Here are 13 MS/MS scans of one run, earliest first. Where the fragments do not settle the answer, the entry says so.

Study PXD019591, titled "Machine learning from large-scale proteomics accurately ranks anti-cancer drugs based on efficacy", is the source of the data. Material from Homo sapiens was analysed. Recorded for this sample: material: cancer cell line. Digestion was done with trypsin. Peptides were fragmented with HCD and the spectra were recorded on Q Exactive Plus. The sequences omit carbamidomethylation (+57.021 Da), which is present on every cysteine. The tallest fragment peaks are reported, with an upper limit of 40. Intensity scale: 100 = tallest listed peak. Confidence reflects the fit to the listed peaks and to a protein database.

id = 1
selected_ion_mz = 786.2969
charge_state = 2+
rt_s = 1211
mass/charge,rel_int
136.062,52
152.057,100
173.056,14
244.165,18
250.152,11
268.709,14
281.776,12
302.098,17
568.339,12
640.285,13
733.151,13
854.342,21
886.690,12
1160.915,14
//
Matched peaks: 244.165 = y2, 854.342 = y8, 173.056 = b2, 302.098 = b3
Candidates: {"GDEASEEGQNGSS(ph)PK": "medium, 70%", "GDEASEEGQNGS(ph)SPK": "very low, 15%"}
Neutral mass: 1570.579 Da

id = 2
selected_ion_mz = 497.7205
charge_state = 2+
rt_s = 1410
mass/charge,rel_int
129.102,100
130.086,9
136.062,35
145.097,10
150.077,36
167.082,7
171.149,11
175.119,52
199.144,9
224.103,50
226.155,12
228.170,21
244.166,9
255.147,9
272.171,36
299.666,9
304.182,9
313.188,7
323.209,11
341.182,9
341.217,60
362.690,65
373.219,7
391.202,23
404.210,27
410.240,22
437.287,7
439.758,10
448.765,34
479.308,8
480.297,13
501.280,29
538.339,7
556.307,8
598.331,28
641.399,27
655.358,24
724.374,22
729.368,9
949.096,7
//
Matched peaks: 175.119 = y1, 272.171 = y2, 373.219 = y3, 501.280 = y4, 598.331 = y5, 299.666 = y5^2+, 655.358 = y6, 255.147 = y2-NH3, 724.374 = y7-H3PO4, 362.690 = y7-H3PO4^2+, 145.097 = a2
Candidates: {"ATS(ph)GPQTPR": "fairly high, 95%"}
Mods: phosphorylation on S3; Neutral mass: 993.426 Da; Order not shown by the fragments: A1-S3

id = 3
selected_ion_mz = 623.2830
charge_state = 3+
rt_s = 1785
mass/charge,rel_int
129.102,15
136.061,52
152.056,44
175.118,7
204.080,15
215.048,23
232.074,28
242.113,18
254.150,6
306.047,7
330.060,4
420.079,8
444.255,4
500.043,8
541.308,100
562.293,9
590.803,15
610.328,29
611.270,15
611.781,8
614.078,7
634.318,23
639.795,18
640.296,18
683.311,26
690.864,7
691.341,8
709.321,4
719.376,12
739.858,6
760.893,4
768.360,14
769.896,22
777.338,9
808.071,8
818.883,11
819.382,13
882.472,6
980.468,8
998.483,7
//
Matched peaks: 175.118 = y1, 444.255 = y4, 541.308 = y5, 639.795 = y13^2+, 683.311 = y14^2+, 739.858 = y15^2+, 768.360 = y16^2+, 818.883 = y17^2+, 232.074 = b2, 610.328 = y6-H3PO4, 819.382 = y7-NH3, 882.472 = y9-H3PO4, 562.293 = y12-H3PO4^2+, 590.803 = y13-H3PO4^2+, 634.318 = y14-H3PO4^2+, 690.864 = y15-H3PO4^2+, 719.376 = y16-H3PO4^2+, 769.896 = y17-H3PO4^2+, 204.080 = a2, 242.113 = int SGP, 640.296 = y13^2+ 13C
Candidates: {"ACTGLSGPGSGSKS(ph)PPATR": "fairly high, 95%"}
Mods: phosphorylation on S14; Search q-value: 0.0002; Neutral mass: 1866.827 Da; Order not shown by the fragments: A1-C2, G7-S14, P16-T18

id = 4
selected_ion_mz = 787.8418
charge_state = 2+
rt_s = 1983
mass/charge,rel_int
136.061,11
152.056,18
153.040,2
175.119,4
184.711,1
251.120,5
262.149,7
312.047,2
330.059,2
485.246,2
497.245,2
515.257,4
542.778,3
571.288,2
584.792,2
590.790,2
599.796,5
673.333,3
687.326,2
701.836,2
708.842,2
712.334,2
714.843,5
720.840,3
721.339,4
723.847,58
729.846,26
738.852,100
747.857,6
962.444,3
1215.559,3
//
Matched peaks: 175.119 = y1, 262.149 = y2, 962.444 = b10, 515.257 = y5-H3PO4, 542.778 = y11-H3PO4^2+, 571.288 = y12-H3PO4^2+, 599.796 = y13-H3PO4^2+, 673.333 = y14-H3PO4^2+, 1215.559 = b13-H3PO4, 251.120 = a2, 738.852 = precursor-H3PO4^2+
Candidates: {"MFGGPGTASRPSS(ph)SR": "low, 55%", "MFGGPGTASRPS(ph)SSR": "very low, 35%"}
Neutral mass: 1573.669 Da

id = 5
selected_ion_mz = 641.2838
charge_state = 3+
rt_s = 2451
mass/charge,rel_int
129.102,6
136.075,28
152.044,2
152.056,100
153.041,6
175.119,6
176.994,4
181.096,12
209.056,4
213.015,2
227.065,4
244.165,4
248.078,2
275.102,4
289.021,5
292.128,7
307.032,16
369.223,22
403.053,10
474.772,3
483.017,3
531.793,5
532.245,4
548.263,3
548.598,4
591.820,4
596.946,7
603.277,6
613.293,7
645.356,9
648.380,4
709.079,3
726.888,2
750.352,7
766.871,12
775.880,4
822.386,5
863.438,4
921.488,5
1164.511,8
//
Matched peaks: 175.119 = y1, 369.223 = y3, 292.128 = b2, 648.380 = y6-H3PO4, 474.772 = y9-H3PO4^2+, 531.793 = y10-H3PO4^2+, 645.356 = y13-H3PO4^2+, 766.871 = y14-H3PO4^2+, 275.102 = b2-NH3, 136.075 = imm Y
Candidates: {"YQY(ph)GGLNSGRPVT(ph)PPR": "medium, 80%", "YQY(ph)GGLNS(ph)GRPVTPPR": "very low, 5%"}
Neutral mass: 1920.830 Da

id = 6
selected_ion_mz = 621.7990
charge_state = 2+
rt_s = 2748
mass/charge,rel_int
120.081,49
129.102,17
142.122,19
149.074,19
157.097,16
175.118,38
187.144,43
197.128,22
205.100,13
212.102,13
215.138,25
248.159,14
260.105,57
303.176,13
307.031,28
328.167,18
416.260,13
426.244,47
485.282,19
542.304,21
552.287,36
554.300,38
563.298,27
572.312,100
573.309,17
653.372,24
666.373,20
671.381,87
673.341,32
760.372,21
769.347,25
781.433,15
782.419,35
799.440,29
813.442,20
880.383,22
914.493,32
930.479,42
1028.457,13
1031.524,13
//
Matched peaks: 175.118 = y1, 303.176 = y2, 416.260 = y3, 1028.457 = y8, 215.138 = b2, 573.309 = b5, 485.282 = y4-H3PO4, 572.312 = y5-H3PO4, 671.381 = y6-H3PO4, 799.440 = y7-H3PO4, 880.383 = y7-NH3, 930.479 = y8-H3PO4, 1031.524 = y9-H3PO4, 197.128 = b2-H2O, 328.167 = b3-H2O, 187.144 = a2, 260.105 = int MQ
Candidates: {"LTMQVSS(ph)LQR": "fairly high, 95%"}
Mods: phosphorylation on S7; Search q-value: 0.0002; Neutral mass: 1241.583 Da; Order not shown by the fragments: L1-T2, M3-V5, S6-S7

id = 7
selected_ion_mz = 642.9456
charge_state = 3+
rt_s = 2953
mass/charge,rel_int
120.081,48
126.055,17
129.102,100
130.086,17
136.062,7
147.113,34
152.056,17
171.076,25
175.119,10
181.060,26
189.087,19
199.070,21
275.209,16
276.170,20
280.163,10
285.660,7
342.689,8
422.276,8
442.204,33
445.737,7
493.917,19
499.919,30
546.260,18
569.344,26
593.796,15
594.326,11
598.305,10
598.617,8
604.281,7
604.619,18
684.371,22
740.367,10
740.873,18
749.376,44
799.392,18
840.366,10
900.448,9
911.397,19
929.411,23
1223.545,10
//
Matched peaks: 147.113 = y1, 275.209 = y2, 422.276 = y3, 569.344 = y4, 684.371 = y5, 342.689 = y5^2+, 799.392 = y6, 900.448 = y7, 129.102 = y1-H2O, 130.086 = y1-NH3, 749.376 = y13-H3PO4^2+, 199.070 = b2-H2O, 929.411 = b9-H3PO4, 189.087 = a2, 120.081 = imm F
Candidates: {"ESDPFRGS(ph)ATDDFFKK": "fairly high, 95%"}
Mods: phosphorylation on S8; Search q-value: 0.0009; Neutral mass: 1925.815 Da; Order not shown by the fragments: E1-A9

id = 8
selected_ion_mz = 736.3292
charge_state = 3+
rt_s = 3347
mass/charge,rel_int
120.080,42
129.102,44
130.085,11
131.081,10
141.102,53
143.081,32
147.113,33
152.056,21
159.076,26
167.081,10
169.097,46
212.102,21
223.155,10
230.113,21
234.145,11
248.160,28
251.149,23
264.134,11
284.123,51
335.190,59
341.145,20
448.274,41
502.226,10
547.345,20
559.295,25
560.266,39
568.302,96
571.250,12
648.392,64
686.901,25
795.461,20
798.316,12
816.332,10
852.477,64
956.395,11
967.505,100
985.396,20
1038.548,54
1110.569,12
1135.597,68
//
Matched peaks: 147.113 = y1, 248.160 = y2, 335.190 = y3, 448.274 = y4, 547.345 = y5, 648.392 = y6, 795.461 = y7, 852.477 = y8, 967.505 = y9, 1038.548 = y10, 1135.597 = y11, 568.302 = y11^2+, 143.081 = b2, 230.113 = b3, 129.102 = y1-H2O, 130.085 = y1-NH3, 559.295 = y11-H2O^2+, 212.102 = b3-H2O, 816.332 = b9-H3PO4, 131.081 = int AS-CO, 141.102 = int PA-CO, 159.076 = int AS, 169.097 = int PA, 284.123 = int PAD, 341.145 = int PADG, 120.080 = imm F
Candidates: {"AASADS(ph)TTEGTPADGFTVLSTK": "low, 40%", "AASADST(ph)TEGTPADGFTVLSTK": "very low, 20%", "AASADSTT(ph)EGTPADGFTVLSTK": "very low, 20%", "AASADSTTEGT(ph)PADGFTVLSTK": "very low, 20%"}
Neutral mass: 2205.966 Da

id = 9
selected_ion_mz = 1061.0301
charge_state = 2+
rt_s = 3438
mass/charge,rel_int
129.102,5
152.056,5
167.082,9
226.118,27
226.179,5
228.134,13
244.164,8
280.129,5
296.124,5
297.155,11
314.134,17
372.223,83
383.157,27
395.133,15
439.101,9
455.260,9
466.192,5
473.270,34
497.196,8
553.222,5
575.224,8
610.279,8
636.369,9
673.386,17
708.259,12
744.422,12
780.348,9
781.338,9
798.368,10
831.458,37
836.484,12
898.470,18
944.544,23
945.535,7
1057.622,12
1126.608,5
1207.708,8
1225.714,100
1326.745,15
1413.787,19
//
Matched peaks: 372.223 = y3, 473.270 = y4, 673.386 = y6, 744.422 = y7, 831.458 = y8, 944.544 = y9, 1057.622 = y10, 1225.714 = y12, 1413.787 = y14, 228.134 = b2, 395.133 = b3, 708.259 = b6, 129.102 = y1-H2O, 455.260 = y4-H2O, 1207.708 = y12-H2O, 898.470 = y18-H3PO4^2+, 297.155 = b3-H3PO4, 575.224 = b5-H2O, 610.279 = b6-H3PO4, 798.368 = b8-H3PO4, 226.118 = int PQ, 296.124 = int PTD-H2O, 314.134 = int PTD
Candidates: {"LNS(ph)PTDSTPALLSATVTPQK": "high, 99%"}
Mods: phosphorylation on S3; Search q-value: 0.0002; Neutral mass: 2120.046 Da; Order not shown by the fragments: L1-N2, P4-D6, S7-T8, P9-A10, T15-V16, P18-K20

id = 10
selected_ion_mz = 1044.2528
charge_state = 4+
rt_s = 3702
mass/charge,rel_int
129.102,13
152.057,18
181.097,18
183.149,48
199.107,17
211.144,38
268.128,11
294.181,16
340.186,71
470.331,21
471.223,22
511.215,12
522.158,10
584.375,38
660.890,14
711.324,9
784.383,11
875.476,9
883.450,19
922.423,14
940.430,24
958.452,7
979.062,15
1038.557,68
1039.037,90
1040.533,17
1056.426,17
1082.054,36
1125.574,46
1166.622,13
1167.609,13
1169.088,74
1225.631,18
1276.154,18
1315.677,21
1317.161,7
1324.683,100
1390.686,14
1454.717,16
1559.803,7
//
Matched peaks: 470.331 = y4, 584.375 = y5, 1166.622 = y11, 1038.557 = y19^2+, 1082.054 = y20^2+, 1125.574 = y21^2+, 1169.088 = y22^2+, 1225.631 = y23^2+, 1276.154 = y24^2+, 1324.683 = y25^2+, 883.450 = y25^3+, 1454.717 = y27^2+, 1559.803 = y29^2+, 1056.426 = b10, 129.102 = y1-H2O, 1315.677 = y25-H2O^2+, 522.158 = b5-H2O, 958.452 = b10-H3PO4, 181.097 = int PT-H2O, 183.149 = int PI-CO, 199.107 = int PT, 211.144 = int PI, 340.186 = int PIE
Candidates: {"SSS(ph)PTSSLTQPIEMPTLSSSPTEERPTVGPGQQDNPLLK": "low, 45%", "SS(ph)SPTSSLTQPIEMPTLSSSPTEERPTVGPGQQDNPLLK": "very low, 10%", "SSSPTSS(ph)LTQPIEMPTLSSSPTEERPTVGPGQQDNPLLK": "very low, 10%", "SSSPTS(ph)SLTQPIEMPTLSSSPTEERPTVGPGQQDNPLLK": "very low, 10%"}
Neutral mass: 4172.982 Da

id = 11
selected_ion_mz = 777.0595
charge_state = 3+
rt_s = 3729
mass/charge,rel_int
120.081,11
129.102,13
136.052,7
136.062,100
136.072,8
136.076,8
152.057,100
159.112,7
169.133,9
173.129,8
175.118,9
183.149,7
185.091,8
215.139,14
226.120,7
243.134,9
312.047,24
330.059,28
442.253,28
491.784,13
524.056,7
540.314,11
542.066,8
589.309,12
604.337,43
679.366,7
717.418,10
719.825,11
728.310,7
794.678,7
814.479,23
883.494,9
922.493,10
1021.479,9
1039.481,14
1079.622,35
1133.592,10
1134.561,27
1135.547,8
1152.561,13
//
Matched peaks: 175.118 = y1, 604.337 = y6, 717.418 = y7, 814.479 = y8, 589.309 = y11^2+, 243.134 = b2, 1039.481 = b9, 1152.561 = b10, 883.494 = y9-H3PO4, 442.253 = y9-H3PO4^2+, 491.784 = y10-H3PO4^2+, 1079.622 = y11-H3PO4, 540.314 = y11-H3PO4^2+, 1021.479 = b9-H2O, 1134.561 = b10-H2O, 215.139 = a2
Candidates: {"LELGLHECSLPVS(ph)PLGSIATR": "fairly high, 90%"}
Mods: phosphorylation on S13; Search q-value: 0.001; Neutral mass: 2328.157 Da; Order not shown by the fragments: L1-E2, L3-S9, P11-S13, G16-T20

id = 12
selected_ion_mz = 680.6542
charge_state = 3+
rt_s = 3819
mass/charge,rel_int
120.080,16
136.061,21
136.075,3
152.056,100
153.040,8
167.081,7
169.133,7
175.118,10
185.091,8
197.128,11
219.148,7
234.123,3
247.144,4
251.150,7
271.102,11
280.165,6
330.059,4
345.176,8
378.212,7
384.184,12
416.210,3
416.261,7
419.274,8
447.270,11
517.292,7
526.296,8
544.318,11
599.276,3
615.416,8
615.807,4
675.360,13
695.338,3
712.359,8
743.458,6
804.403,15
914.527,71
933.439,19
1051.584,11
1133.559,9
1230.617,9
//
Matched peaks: 175.118 = y1, 416.261 = y3, 544.318 = y4, 675.360 = y5, 804.403 = y6, 933.439 = y7, 1133.559 = y9, 1230.617 = y10, 615.807 = y10^2+, 271.102 = b3-H3PO4, 384.184 = b4-H3PO4, 599.276 = b6-H3PO4, 712.359 = b7-H3PO4, 416.210 = int SISQ
Candidates: {"S(ph)NSISQIPSLEEMQQLR": "low, 60%", "SNS(ph)ISQIPSLEEMQQLR": "very low, 20%", "SNSIS(ph)QIPSLEEMQQLR": "very low, 15%"}
Neutral mass: 2038.941 Da

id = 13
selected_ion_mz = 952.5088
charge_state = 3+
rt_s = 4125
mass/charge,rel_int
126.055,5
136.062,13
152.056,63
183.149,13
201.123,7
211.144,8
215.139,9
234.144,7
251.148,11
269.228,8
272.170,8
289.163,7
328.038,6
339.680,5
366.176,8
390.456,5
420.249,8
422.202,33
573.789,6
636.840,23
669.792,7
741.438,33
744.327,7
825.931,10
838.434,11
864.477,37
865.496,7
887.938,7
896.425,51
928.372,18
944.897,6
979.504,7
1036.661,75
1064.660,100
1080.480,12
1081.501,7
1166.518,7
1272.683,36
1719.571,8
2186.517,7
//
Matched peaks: 234.144 = y2, 864.477 = y8, 979.504 = y9, 1272.683 = y12, 636.840 = y12^2+, 896.425 = y17^2+, 741.438 = b7, 1064.660 = b10, 201.123 = y4-NH3^2+, 1036.661 = a10, 183.149 = int PL-CO, 211.144 = int PL, 215.139 = int TL
Candidates: {"RPPPPPVPLLPPGTS(ph)PPVDPFTTLASK": "low, 55%", "RPPPPPVPLLPPGT(ph)SPPVDPFTTLASK": "very low, 5%"}
Neutral mass: 2854.505 Da